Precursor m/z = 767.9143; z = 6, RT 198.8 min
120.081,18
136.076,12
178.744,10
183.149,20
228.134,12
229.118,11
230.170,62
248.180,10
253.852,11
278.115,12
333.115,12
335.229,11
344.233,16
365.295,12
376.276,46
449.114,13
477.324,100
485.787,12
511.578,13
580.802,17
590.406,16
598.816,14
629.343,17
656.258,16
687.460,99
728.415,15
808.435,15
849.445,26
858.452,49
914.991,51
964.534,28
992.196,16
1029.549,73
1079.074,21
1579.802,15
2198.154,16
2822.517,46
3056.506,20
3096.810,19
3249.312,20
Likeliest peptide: (+229.16)-AQEAVVNGRPFSETLVEVLYNINEQLQTDDVDVPLTK(+229.16) (good)
Mods: a TMT 6/10/11-plex tag on the N-terminus and a TMT 6/10/11-plex tag on K37 | Molecular formula: C198[13C]8H331N49[15N]2O67 | Monoisotopic mass: 4601.4270 Da | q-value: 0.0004 | Observed mass: 4601.442 Da | Stretches of unproven order: A1-A4, V6-T14, E17-V33
Assigned peaks: 477.324 [y2], 687.460 [y4], 230.170 [intact tag], 914.991 [b15^2], 858.452 [b14^2], 376.276 [y1], 964.534 [b16^2], 849.445 [b14-18^2], 120.081 [imm F], 629.343 [b4], 344.233 [y4^2], 590.406 [y3], 728.415 [b5], 278.115 [internal YN], 136.076 [imm Y], 228.134 [internal NI], 335.229 [y4-18^2], 229.118 [internal VE]

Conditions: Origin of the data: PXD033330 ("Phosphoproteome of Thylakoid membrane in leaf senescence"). Sampled organism(s): Arabidopsis thaliana. Conditions of this sample: material: leaf thylakoid membrane; extract: phosphopeptides (Fe3+-NTA IMAC enrichment); fraction: 03. For digestion, trypsin was used. Instrument for these spectra: Q Exactive.